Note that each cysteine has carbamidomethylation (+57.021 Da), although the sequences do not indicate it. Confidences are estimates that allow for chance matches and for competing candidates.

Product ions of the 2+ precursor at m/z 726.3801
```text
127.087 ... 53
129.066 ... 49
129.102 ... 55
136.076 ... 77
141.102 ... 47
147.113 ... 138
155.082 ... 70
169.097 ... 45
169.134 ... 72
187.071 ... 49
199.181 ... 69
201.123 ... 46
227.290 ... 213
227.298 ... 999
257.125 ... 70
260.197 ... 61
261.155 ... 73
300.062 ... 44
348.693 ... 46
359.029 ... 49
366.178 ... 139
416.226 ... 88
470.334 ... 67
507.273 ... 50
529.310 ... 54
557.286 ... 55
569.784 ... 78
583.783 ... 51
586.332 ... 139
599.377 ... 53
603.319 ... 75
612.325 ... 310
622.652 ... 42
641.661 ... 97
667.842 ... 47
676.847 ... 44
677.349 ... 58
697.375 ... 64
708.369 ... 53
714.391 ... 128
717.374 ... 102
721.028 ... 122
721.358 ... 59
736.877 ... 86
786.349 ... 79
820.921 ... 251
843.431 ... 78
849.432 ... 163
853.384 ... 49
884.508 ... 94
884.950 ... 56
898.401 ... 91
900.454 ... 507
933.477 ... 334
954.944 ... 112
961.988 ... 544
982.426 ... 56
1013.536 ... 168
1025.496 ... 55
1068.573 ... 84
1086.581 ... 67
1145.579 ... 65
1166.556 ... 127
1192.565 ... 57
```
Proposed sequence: VEHW(ox)GLDEPLLK
ID confidence: probable, 90%
Mods: oxidation on W4; Precursor error: +0.0 ppm; Intensity explained: 22%; Bonds covered: 8 of 11; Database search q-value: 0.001; Neutral mass: 1450.746 Da
Matched peaks: 129.10 y1-H2O; 147.11 y1; 201.12 a2; 260.20 y2; 366.18 b3; 470.33 y4; 599.38 y5; 603.32 y10-H2O^2; 612.33 y10^2; 667.84 y11-H2O^2; 676.85 y11^2; 677.35 y11^2+i; 697.38 y6-NH3; 717.37 prec-H2O^2; 853.38 b7; 884.51 y8; 982.43 b8; 1068.57 y9-H2O; 1086.58 y9; 1192.57 b10

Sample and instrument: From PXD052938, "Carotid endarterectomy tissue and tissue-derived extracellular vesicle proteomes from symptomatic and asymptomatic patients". Taxon: Homo sapiens. For digestion, trypsin was used. These are HCD spectra acquired on Orbitrap Exploris 480.